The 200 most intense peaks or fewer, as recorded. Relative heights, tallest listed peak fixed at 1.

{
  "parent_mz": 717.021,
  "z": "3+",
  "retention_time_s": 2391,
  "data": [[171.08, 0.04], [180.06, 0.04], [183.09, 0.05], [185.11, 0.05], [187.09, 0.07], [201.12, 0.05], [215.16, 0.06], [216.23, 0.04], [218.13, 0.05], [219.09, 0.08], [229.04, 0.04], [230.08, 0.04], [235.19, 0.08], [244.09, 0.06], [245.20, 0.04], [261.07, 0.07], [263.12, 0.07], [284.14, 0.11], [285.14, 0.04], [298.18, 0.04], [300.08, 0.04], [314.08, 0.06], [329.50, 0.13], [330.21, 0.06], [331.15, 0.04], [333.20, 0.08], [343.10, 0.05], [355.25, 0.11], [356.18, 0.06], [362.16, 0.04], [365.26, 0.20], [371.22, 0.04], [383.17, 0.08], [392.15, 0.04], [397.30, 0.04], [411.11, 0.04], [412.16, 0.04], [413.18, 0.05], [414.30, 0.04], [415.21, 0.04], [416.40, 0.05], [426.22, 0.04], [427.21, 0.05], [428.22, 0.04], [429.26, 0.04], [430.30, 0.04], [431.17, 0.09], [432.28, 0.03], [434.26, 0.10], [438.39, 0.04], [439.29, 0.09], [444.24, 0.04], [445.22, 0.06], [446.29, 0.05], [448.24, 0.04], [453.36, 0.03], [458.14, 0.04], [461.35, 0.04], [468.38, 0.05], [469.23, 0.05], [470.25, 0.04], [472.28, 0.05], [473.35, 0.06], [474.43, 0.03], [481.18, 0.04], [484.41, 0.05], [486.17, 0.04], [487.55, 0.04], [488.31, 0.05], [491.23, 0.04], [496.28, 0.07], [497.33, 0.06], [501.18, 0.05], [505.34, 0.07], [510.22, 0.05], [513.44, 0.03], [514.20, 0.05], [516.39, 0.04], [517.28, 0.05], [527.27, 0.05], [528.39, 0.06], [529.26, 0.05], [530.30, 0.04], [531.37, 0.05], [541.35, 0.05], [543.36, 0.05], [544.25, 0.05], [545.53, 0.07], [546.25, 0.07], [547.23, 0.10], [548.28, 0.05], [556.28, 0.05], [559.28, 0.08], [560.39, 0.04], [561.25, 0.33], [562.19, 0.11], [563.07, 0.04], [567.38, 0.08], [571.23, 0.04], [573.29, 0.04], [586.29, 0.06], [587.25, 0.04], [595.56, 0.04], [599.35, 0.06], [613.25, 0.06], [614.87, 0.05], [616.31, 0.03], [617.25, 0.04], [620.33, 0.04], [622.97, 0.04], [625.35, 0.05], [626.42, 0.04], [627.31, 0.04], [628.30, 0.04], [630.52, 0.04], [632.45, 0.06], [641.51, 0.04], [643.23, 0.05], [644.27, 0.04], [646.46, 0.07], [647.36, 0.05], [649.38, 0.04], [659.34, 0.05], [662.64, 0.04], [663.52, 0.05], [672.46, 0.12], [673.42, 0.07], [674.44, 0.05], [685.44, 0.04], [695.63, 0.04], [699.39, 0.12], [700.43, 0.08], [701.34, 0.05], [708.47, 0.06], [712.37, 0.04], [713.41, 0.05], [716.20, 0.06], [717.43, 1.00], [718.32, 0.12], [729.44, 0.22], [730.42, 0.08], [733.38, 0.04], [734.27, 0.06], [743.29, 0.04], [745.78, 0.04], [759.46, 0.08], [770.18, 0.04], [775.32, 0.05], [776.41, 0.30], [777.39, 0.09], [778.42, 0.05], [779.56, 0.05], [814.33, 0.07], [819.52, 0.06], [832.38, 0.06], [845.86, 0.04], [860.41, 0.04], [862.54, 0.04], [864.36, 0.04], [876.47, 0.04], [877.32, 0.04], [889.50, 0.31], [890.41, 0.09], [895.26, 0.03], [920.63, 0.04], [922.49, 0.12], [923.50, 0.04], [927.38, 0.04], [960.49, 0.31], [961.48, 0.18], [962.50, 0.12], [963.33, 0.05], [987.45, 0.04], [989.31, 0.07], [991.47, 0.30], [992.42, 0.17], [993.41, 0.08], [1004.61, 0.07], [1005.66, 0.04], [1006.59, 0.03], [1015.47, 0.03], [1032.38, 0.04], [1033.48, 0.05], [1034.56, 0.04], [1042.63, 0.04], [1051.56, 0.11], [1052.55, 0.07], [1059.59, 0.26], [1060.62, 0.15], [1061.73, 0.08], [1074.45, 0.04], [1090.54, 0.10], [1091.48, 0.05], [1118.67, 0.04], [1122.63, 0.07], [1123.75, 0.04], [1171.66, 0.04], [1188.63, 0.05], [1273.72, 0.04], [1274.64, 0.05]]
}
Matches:
1) LM[+15.9949]ADNPAFDVVAINDLTDAK (secure)
Calculated monoisotopic mass: 2148.0409 Da
Share of listed intensity explained: 26%
Backbone bonds with an ion: 13 of 19
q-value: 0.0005
Labelled peaks:
y2	218.13
b2	261.07
y3	333.20
y4	434.26
y5	547.23
b5	561.25
b5 iso1	562.19
b7-NH3	712.37
b7	729.44
b7 iso1	730.42
y7	776.41
y7 iso1	777.39
b8	876.47
y8	889.50
y8 iso1	890.41
y9	960.49
y9 iso1	961.48
b9	991.47
b9 iso1	992.42
y10	1059.59
y10 iso1	1060.62
b10	1090.54
b10 iso1	1091.48
y12	1273.72

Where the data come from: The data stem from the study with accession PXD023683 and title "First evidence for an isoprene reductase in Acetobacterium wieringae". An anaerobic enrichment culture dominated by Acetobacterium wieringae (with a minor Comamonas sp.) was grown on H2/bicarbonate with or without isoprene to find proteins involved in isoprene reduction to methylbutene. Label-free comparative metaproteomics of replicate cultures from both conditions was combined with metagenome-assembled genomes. Experimental condition: organism: enrichment culture (Acetobacterium wieringae and Comamonas sp.); material: cells; medium: H2/bicarbonate minimal medium; treatment: no isoprene; time: 10 days. The proteins were cleaved with trypsin. Measured on Orbitrap Fusion Lumos (HCD). Fragments were measured at unit resolution, so match them within 0.5 m/z.